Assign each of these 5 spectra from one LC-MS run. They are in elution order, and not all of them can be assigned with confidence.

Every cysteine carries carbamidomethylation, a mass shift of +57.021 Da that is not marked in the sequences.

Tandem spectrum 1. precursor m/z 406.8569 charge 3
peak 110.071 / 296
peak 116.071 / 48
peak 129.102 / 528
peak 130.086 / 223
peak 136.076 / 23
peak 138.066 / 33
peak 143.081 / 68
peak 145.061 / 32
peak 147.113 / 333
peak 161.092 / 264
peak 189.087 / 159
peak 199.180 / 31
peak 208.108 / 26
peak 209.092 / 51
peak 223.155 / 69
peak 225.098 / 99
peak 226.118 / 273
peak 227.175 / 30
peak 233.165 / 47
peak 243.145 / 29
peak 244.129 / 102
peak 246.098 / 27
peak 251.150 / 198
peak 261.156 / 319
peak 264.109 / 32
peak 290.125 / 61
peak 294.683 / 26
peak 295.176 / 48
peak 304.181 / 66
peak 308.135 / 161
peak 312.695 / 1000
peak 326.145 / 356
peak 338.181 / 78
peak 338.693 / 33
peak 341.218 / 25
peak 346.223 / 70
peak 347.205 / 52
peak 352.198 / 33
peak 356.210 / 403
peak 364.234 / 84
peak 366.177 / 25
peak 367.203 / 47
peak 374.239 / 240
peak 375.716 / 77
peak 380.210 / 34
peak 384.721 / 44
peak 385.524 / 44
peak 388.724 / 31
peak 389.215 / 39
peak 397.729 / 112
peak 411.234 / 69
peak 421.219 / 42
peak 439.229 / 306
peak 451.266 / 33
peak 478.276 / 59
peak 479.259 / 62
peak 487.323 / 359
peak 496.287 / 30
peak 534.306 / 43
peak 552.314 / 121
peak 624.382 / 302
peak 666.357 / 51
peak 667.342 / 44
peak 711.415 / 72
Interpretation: M[Oxidation]GSETYHHLK
Assignment confidence: 60%
Labelled peaks:
peak 110.071 / 296 Imm-H
peak 116.071 / 48 unknown
peak 129.102 / 528 y1-18
peak 130.086 / 223 y1-17
peak 136.076 / 23 Imm-Y
peak 138.066 / 33 unknown
peak 143.081 / 68 unknown
peak 145.061 / 32 unknown
peak 147.113 / 333 y1
peak 161.092 / 264 unknown
peak 189.087 / 159 unknown
peak 199.180 / 31 unknown
peak 208.108 / 26 unknown
peak 209.092 / 51 unknown
peak 223.155 / 69 unknown
peak 225.098 / 99 unknown
peak 226.118 / 273 unknown
peak 227.175 / 30 unknown
peak 233.165 / 47 unknown
peak 243.145 / 29 unknown
peak 244.129 / 102 unknown
peak 246.098 / 27 unknown
peak 251.150 / 198 unknown
peak 261.156 / 319 unknown
peak 264.109 / 32 unknown
peak 290.125 / 61 unknown
peak 294.683 / 26 unknown
peak 295.176 / 48 unknown
peak 304.181 / 66 unknown
peak 308.135 / 161 unknown
peak 312.695 / 1000 unknown
peak 326.145 / 356 unknown
peak 338.181 / 78 unknown
peak 338.693 / 33 unknown
peak 341.218 / 25 unknown
peak 346.223 / 70 unknown
peak 347.205 / 52 unknown
peak 352.198 / 33 unknown
peak 356.210 / 403 unknown
peak 364.234 / 84 unknown
peak 366.177 / 25 unknown
peak 367.203 / 47 unknown
peak 374.239 / 240 unknown
peak 375.716 / 77 unknown
peak 380.210 / 34 unknown
peak 384.721 / 44 unknown
peak 385.524 / 44 parent-64(3+)
peak 388.724 / 31 unknown
peak 389.215 / 39 unknown
peak 397.729 / 112 unknown
peak 411.234 / 69 unknown
peak 421.219 / 42 unknown
peak 439.229 / 306 unknown
peak 451.266 / 33 unknown
peak 478.276 / 59 unknown
peak 479.259 / 62 unknown
peak 487.323 / 359 unknown
peak 496.287 / 30 unknown
peak 534.306 / 43 y4
peak 552.314 / 121 unknown
peak 624.382 / 302 unknown
peak 666.357 / 51 unknown
peak 667.342 / 44 unknown
peak 711.415 / 72 unknown

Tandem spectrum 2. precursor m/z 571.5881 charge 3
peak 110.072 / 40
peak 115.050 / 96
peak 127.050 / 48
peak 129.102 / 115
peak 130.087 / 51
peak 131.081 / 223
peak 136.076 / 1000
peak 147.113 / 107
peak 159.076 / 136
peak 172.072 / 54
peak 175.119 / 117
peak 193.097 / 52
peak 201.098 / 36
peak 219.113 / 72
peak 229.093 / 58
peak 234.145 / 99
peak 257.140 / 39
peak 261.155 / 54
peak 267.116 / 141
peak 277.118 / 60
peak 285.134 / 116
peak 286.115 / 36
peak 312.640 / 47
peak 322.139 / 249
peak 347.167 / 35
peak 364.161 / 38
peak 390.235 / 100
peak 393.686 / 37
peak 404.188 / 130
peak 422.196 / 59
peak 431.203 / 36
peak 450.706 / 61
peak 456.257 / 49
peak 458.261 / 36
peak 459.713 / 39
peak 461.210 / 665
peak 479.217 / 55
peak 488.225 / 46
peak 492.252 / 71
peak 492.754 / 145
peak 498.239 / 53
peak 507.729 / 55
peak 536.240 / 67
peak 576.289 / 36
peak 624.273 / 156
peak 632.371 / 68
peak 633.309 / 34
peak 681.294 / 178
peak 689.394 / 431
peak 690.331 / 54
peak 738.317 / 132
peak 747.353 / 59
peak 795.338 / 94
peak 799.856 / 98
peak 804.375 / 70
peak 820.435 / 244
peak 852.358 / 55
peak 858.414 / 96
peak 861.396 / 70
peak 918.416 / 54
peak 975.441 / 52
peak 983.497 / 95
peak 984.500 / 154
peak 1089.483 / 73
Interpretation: CLWEK[GG]SNGM[Oxidation]SWGK
Assignment confidence: 65%
Not ruled out: CLWEKSNGM[Oxidation]SWGK[GG] 25%
The fragments leave the site open.
Labelled peaks under the best match:
peak 110.072 / 40 unknown
peak 115.050 / 96 unknown
peak 127.050 / 48 unknown
peak 129.102 / 115 y1-18
peak 130.087 / 51 y1-17
peak 131.081 / 223 unknown
peak 136.076 / 1000 unknown
peak 147.113 / 107 y1
peak 159.076 / 136 unknown
peak 172.072 / 54 unknown
peak 175.119 / 117 unknown
peak 193.097 / 52 unknown
peak 201.098 / 36 unknown
peak 219.113 / 72 unknown
peak 229.093 / 58 unknown
peak 234.145 / 99 unknown
peak 257.140 / 39 unknown
peak 261.155 / 54 unknown
peak 267.116 / 141 unknown
peak 277.118 / 60 unknown
peak 285.134 / 116 unknown
peak 286.115 / 36 unknown
peak 312.640 / 47 y5(2+)
peak 322.139 / 249 unknown
peak 347.167 / 35 unknown
peak 364.161 / 38 unknown
peak 390.235 / 100 unknown
peak 393.686 / 37 unknown
peak 404.188 / 130 unknown
peak 422.196 / 59 unknown
peak 431.203 / 36 unknown
peak 450.706 / 61 b6-18(2+)
peak 456.257 / 49 unknown
peak 458.261 / 36 unknown
peak 459.713 / 39 b6(2+)
peak 461.210 / 665 unknown
peak 479.217 / 55 unknown
peak 488.225 / 46 unknown
peak 492.252 / 71 unknown
peak 492.754 / 145 unknown
peak 498.239 / 53 unknown
peak 507.729 / 55 b7-18(2+)
peak 536.240 / 67 b8-18(2+)
peak 576.289 / 36 unknown
peak 624.273 / 156 y5
peak 632.371 / 68 unknown
peak 633.309 / 34 unknown
peak 681.294 / 178 y6
peak 689.394 / 431 unknown
peak 690.331 / 54 unknown
peak 738.317 / 132 unknown
peak 747.353 / 59 unknown
peak 795.338 / 94 y7
peak 799.856 / 98 unknown
peak 804.375 / 70 unknown
peak 820.435 / 244 unknown
peak 852.358 / 55 unknown
peak 858.414 / 96 unknown
peak 861.396 / 70 unknown
peak 918.416 / 54 b6
peak 975.441 / 52 unknown
peak 983.497 / 95 unknown
peak 984.500 / 154 unknown
peak 1089.483 / 73 b8

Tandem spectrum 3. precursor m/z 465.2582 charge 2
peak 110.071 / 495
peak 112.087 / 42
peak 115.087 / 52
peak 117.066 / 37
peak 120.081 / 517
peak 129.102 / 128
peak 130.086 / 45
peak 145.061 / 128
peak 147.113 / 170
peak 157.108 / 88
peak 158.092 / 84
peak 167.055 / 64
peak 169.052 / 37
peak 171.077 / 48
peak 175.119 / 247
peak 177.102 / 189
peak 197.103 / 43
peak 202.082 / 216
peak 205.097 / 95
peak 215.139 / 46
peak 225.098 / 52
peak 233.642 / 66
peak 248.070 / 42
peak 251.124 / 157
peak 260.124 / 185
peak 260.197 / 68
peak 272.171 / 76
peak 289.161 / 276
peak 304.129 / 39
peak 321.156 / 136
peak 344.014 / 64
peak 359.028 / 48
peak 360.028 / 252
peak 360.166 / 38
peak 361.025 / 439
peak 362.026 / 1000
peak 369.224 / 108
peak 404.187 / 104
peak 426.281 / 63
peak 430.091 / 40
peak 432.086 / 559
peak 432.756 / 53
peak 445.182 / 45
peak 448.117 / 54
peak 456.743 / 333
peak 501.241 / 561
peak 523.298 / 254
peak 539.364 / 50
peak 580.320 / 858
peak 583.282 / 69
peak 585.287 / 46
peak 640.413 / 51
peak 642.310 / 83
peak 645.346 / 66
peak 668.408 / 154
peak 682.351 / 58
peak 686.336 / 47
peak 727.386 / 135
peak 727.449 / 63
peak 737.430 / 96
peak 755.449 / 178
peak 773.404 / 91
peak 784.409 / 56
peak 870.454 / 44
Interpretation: RQWGGGLR
Assignment confidence: 90%
Calculated monoisotopic mass: 928.4991 Da
Bonds covered: 5 of 7
Labelled peaks:
peak 110.071 / 495 unknown
peak 112.087 / 42 Imm-R-17
peak 115.087 / 52 unknown
peak 117.066 / 37 unknown
peak 120.081 / 517 unknown
peak 129.102 / 128 unknown
peak 130.086 / 45 unknown
peak 145.061 / 128 unknown
peak 147.113 / 170 unknown
peak 157.108 / 88 y1-18
peak 158.092 / 84 y1-17
peak 167.055 / 64 unknown
peak 169.052 / 37 unknown
peak 171.077 / 48 unknown
peak 175.119 / 247 y1
peak 177.102 / 189 unknown
peak 197.103 / 43 unknown
peak 202.082 / 216 unknown
peak 205.097 / 95 unknown
peak 215.139 / 46 unknown
peak 225.098 / 52 unknown
peak 233.642 / 66 unknown
peak 248.070 / 42 unknown
peak 251.124 / 157 unknown
peak 260.124 / 185 unknown
peak 260.197 / 68 unknown
peak 272.171 / 76 unknown
peak 289.161 / 276 unknown
peak 304.129 / 39 unknown
peak 321.156 / 136 unknown
peak 344.014 / 64 unknown
peak 359.028 / 48 unknown
peak 360.028 / 252 unknown
peak 360.166 / 38 unknown
peak 361.025 / 439 unknown
peak 362.026 / 1000 unknown
peak 369.224 / 108 unknown
peak 404.187 / 104 unknown
peak 426.281 / 63 unknown
peak 430.091 / 40 unknown
peak 432.086 / 559 unknown
peak 432.756 / 53 unknown
peak 445.182 / 45 unknown
peak 448.117 / 54 unknown
peak 456.743 / 333 parent-17(2+)
peak 501.241 / 561 unknown
peak 523.298 / 254 unknown
peak 539.364 / 50 unknown
peak 580.320 / 858 unknown
peak 583.282 / 69 unknown
peak 585.287 / 46 b5
peak 640.413 / 51 unknown
peak 642.310 / 83 b6
peak 645.346 / 66 y6
peak 668.408 / 154 unknown
peak 682.351 / 58 unknown
peak 686.336 / 47 unknown
peak 727.386 / 135 unknown
peak 727.449 / 63 unknown
peak 737.430 / 96 unknown
peak 755.449 / 178 unknown
peak 773.404 / 91 y7
peak 784.409 / 56 unknown
peak 870.454 / 44 unknown
Likely co-fragmented peptide: SGGFGGPPPR, charge 2, m/z 464.74; its peaks: b2 145.061, b3 202.082, y2 272.171, y3 369.224, y5 523.298, y6 580.320, y7 727.386, y8 784.409

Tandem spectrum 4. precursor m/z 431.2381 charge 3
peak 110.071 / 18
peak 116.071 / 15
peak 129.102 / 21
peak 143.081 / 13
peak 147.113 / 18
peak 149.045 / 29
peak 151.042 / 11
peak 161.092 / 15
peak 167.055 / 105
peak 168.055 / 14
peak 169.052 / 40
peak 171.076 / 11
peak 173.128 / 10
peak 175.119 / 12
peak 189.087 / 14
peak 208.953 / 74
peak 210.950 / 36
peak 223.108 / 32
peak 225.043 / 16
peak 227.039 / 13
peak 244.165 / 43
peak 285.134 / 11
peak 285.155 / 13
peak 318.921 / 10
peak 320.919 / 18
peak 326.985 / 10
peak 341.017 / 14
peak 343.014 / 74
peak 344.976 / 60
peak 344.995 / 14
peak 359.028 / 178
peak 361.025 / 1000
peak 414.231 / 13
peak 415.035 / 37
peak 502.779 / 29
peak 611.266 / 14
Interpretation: STVPNHAIVEPK
Assignment confidence: 90%
Calculated monoisotopic mass: 1290.6932 Da
Bonds covered: 4 of 11
Labelled peaks:
peak 110.071 / 18 Imm-H
peak 116.071 / 15 unknown
peak 129.102 / 21 y1-18
peak 143.081 / 13 unknown
peak 147.113 / 18 y1
peak 149.045 / 29 unknown
peak 151.042 / 11 unknown
peak 161.092 / 15 a2
peak 167.055 / 105 unknown
peak 168.055 / 14 unknown
peak 169.052 / 40 unknown
peak 171.076 / 11 b2-18
peak 173.128 / 10 unknown
peak 175.119 / 12 unknown
peak 189.087 / 14 b2
peak 208.953 / 74 unknown
peak 210.950 / 36 unknown
peak 223.108 / 32 unknown
peak 225.043 / 16 unknown
peak 227.039 / 13 unknown
peak 244.165 / 43 y2
peak 285.134 / 11 unknown
peak 285.155 / 13 unknown
peak 318.921 / 10 unknown
peak 320.919 / 18 unknown
peak 326.985 / 10 unknown
peak 341.017 / 14 unknown
peak 343.014 / 74 unknown
peak 344.976 / 60 unknown
peak 344.995 / 14 unknown
peak 359.028 / 178 unknown
peak 361.025 / 1000 unknown
peak 414.231 / 13 unknown
peak 415.035 / 37 unknown
peak 502.779 / 29 y9(2+)
peak 611.266 / 14 unknown

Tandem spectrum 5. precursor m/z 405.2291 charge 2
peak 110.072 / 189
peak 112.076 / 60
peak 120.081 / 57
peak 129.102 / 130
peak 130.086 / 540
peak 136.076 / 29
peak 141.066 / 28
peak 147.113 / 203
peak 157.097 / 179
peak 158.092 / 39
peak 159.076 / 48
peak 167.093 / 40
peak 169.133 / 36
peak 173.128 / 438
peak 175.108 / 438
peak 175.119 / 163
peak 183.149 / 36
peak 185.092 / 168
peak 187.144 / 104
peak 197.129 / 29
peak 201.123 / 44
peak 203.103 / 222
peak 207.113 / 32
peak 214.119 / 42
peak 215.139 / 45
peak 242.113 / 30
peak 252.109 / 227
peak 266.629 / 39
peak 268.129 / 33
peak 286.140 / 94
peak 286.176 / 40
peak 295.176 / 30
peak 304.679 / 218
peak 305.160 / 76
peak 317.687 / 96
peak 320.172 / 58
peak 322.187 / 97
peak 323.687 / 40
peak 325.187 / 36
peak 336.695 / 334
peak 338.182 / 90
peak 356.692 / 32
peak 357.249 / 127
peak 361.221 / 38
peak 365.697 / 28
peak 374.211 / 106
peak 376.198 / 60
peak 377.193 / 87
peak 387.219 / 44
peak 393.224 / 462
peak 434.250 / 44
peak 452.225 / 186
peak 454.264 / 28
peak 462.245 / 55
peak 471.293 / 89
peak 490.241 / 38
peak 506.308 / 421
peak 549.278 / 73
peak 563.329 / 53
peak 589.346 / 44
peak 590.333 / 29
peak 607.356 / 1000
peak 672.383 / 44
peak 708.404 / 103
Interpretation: TTFTIAR
Assignment confidence: 65%
Not ruled out: TTTFIAR 15%
These differ by one swap of neighbours.
Labelled peaks under the best match:
peak 110.072 / 189 unknown
peak 112.076 / 60 unknown
peak 120.081 / 57 Imm-F
peak 129.102 / 130 unknown
peak 130.086 / 540 unknown
peak 136.076 / 29 unknown
peak 141.066 / 28 unknown
peak 147.113 / 203 unknown
peak 157.097 / 179 unknown
peak 158.092 / 39 y1-17
peak 159.076 / 48 unknown
peak 167.093 / 40 unknown
peak 169.133 / 36 unknown
peak 173.128 / 438 unknown
peak 175.108 / 438 a2
peak 175.119 / 163 y1
peak 183.149 / 36 unknown
peak 185.092 / 168 b2-18
peak 187.144 / 104 unknown
peak 197.129 / 29 unknown
peak 201.123 / 44 unknown
peak 203.103 / 222 b2
peak 207.113 / 32 unknown
peak 214.119 / 42 unknown
peak 215.139 / 45 unknown
peak 242.113 / 30 unknown
peak 252.109 / 227 unknown
peak 266.629 / 39 unknown
peak 268.129 / 33 unknown
peak 286.140 / 94 unknown
peak 286.176 / 40 internal TIA
peak 295.176 / 30 y5-18(2+)
peak 304.679 / 218 unknown
peak 305.160 / 76 unknown
peak 317.687 / 96 unknown
peak 320.172 / 58 unknown
peak 322.187 / 97 unknown
peak 323.687 / 40 unknown
peak 325.187 / 36 unknown
peak 336.695 / 334 unknown
peak 338.182 / 90 unknown
peak 356.692 / 32 unknown
peak 357.249 / 127 unknown
peak 361.221 / 38 unknown
peak 365.697 / 28 unknown
peak 374.211 / 106 unknown
peak 376.198 / 60 unknown
peak 377.193 / 87 unknown
peak 387.219 / 44 unknown
peak 393.224 / 462 unknown
peak 434.250 / 44 unknown
peak 452.225 / 186 unknown
peak 454.264 / 28 unknown
peak 462.245 / 55 unknown
peak 471.293 / 89 unknown
peak 490.241 / 38 unknown
peak 506.308 / 421 unknown
peak 549.278 / 73 unknown
peak 563.329 / 53 unknown
peak 589.346 / 44 y5-18
peak 590.333 / 29 y5-17
peak 607.356 / 1000 y5
peak 672.383 / 44 unknown
peak 708.404 / 103 y6

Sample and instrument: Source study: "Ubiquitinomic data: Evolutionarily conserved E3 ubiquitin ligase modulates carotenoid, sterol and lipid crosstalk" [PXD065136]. Organism of origin: Phaffia rhodozyma. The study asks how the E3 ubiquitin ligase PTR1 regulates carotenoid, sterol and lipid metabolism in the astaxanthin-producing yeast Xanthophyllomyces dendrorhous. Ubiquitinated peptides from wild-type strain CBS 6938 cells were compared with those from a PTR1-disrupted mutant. Proteins were extracted from 12 h cultures in urea buffer, alkylated with iodoacetamide, digested with trypsin and desalted on C18. K-ε-GG peptides were enriched by antibody. Analysis used nanoLC C18 on a Q Exactive HF-X in positive mode, DDA top20 with HCD. Recorded for this sample: strain: CBS 6938; material: cells; time: 12 h culture; extract: K-ε-GG ubiquitin remnant peptide enrichment. The peptides come from proteins digested with trypsin. The fragmentation method was HCD, and the measurements were made on Q Exactive HF-X.